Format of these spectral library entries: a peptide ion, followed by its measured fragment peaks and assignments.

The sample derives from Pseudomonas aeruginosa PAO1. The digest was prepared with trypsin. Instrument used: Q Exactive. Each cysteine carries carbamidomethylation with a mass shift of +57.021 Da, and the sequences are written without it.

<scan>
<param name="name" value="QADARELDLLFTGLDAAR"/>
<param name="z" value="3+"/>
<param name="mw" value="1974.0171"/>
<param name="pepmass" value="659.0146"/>
<mass_to_charge>850.440 602.325 703.372 693.356 301.186 616.377 899.419 1012.504 1125.593 441.209 882.394 792.424 445.239 233.164 546.287 136.075 210.025 317.190 729.461 995.478 175.118 992.498 458.236 432.220 963.525 261.158 1108.563 201.086 867.438 545.303 832.426 178.053 860.503 497.751 554.289 921.467 279.017 994.502 450.213 287.134 1077.561 718.404 688.341 221.128 720.371 392.195 687.411 215.138 388.216 675.342 958.517 201.123 217.134 183.149 649.295 506.756 219.112 691.346 353.180 147.112 966.500 1166.596 491.262 781.076</mass_to_charge>
<ab>100 95 95 61 58 53 50 47 39 37 36 33 31 31 30 30 29 28 26 26 24 24 22 21 20 20 19 19 18 17 17 16 16 15 15 15 14 14 14 14 13 13 13 12 12 12 12 12 11 11 11 11 10 10 10 10 10 10 9 9 9 9 9 9</ab>
<label>"y8" "y6" "y7" "" "" "" "b8" "b9" "b10" "b8-H2O++" "b8-NH3" "" "" "internal LF-CO" "" "" "" "y3" "" "b9-NH3" "y1" "" "" "y4" "y9" "internal LF" "b10-NH3" "" "" "y5" "y8-H2O" "" "" "b9-H2O++" "b10-H2O++" "" "" "b9-H2O" "b8++" "a3" "" "" "" "" "" "" "" "" "" "" "" "" "" "" "" "b9++" "" "" "" "" "" "" "" ""</label>
</scan>
Confidence: 0.99